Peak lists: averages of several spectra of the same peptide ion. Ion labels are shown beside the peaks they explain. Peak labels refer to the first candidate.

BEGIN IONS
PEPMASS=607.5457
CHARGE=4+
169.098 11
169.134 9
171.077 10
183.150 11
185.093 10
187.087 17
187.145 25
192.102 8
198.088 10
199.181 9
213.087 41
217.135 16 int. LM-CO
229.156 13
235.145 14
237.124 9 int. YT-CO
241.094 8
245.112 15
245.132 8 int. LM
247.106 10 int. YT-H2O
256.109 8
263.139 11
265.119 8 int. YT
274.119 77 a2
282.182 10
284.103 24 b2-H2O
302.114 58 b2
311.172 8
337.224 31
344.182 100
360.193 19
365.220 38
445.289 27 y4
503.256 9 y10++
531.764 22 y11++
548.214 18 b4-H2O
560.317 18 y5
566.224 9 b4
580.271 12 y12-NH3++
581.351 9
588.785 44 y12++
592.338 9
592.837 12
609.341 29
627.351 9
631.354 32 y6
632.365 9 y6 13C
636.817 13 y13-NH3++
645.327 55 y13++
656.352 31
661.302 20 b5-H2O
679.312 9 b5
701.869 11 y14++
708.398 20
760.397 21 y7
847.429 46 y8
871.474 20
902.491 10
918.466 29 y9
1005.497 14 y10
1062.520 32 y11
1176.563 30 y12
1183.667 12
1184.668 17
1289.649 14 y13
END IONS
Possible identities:
  DWYTLMNTIINGSASEADAARK (0.99)
Formula: C104H163N29O36S | Calculated mass: 2426.1536 Da | Cleavages seen: 14 of 21 | Protein: Stringent starvation protein A (sspA, P0ACA3) | Location: 109-130

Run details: Sample species: Escherichia coli. The spectra were recorded with HCD fragmentation.